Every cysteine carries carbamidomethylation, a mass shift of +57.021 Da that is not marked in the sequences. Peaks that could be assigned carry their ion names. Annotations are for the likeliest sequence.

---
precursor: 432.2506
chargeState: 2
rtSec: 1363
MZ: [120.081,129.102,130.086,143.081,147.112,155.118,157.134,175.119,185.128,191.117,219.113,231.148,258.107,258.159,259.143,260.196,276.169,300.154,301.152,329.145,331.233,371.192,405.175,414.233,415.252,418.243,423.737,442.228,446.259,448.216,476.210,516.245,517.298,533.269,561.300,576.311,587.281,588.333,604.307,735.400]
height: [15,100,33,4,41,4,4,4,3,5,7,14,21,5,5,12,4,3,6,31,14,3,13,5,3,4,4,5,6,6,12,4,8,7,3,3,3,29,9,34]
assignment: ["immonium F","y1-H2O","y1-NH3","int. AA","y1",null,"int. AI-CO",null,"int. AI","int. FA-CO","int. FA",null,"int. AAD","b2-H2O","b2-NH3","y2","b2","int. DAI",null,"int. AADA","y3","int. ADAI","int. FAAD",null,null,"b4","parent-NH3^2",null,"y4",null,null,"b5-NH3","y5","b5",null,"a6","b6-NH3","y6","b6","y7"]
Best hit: KFAADAIK (confidence 99%)
PTMs: none
Molecular formula: C40H66N10O11
Precursor mass error: -5.3 ppm
Backbone bonds with an ion: 7 of 7

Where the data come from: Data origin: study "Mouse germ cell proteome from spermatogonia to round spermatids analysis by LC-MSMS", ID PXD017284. The sample material stems from Mus musculus. Experimental condition: material: male germ cells; fraction: fraction 2. Protease used: trypsin. Run on Q Exactive HF, fragmented with HCD.